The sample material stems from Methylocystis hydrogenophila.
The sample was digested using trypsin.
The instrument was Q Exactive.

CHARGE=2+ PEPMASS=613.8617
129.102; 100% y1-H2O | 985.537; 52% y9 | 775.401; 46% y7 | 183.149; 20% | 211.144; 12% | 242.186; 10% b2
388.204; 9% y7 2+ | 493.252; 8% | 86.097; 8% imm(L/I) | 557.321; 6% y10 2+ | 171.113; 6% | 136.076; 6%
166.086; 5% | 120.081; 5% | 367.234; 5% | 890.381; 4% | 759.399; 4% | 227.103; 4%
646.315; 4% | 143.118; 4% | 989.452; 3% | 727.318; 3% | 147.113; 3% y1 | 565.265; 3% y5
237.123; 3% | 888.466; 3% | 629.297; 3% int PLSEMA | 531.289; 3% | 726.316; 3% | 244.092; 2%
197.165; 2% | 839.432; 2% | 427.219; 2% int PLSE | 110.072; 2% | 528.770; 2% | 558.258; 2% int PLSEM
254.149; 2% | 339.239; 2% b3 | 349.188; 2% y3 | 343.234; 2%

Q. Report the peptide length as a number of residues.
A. Residues: 11.

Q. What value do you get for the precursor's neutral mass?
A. The neutral mass is 1225.709 Da, from (m/z − 1.00728) × 2.

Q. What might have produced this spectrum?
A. IKPIPLSEMAK
Chance of being right: 0.99

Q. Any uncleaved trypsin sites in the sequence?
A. Count: 0.

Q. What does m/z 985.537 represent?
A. m/z 985.537 is y9: the last 9 residues (PIPLSEMAK), charge 1+.

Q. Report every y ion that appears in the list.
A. y1, y3, y5, y7, y9 and y10.